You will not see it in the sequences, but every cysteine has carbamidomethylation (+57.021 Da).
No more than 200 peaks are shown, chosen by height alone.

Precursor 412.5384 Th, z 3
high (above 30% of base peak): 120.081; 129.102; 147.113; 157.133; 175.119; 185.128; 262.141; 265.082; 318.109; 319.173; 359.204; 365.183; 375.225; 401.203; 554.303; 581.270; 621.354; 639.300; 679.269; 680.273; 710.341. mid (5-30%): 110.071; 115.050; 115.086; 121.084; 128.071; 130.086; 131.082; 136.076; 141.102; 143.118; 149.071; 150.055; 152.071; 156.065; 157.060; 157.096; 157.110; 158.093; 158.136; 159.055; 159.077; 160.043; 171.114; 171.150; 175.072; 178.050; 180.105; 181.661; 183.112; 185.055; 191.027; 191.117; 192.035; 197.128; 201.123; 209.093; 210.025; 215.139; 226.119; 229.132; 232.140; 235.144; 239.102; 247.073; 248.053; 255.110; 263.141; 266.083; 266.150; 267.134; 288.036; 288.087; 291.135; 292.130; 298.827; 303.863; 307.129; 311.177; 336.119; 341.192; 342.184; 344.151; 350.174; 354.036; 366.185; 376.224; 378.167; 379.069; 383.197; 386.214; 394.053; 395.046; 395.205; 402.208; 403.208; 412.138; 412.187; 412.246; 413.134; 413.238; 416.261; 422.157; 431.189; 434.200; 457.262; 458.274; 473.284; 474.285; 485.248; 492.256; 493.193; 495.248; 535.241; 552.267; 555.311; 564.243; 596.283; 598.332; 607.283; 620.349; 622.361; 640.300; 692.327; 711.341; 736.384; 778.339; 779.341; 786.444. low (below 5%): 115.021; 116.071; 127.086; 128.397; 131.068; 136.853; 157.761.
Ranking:
1. DREYDVVPSR	confident, 98%
Modifications: none
Elemental formula: C52H82N16O19
Theoretical neutral mass: 1234.5942 Da
Mass error: -0.7 ppm
Explained intensity: 17%
Backbone bonds with an ion: 5 of 9
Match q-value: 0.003
Protein's organism: Mycobacterium tuberculosis
Observed mass: 1234.593 Da
Fragment assignments: 136.076 is imm(Y), 157.110 is y1-H2O, 158.093 is y1-NH3, 175.119 is y1, 180.105 is y3^2, 255.110 is b2-NH3, 341.192 is y3-H2O, 359.204 is y3, 458.274 is y4, 564.243 is b4, 679.269 is b5, 680.273 is b5+i, 778.339 is b6, 779.341 is b6+i

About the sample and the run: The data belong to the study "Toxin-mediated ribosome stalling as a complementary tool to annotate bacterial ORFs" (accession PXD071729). The specimen is from Mycobacterium tuberculosis H37Rv. Cleaved with trypsin. Run on Orbitrap Eclipse.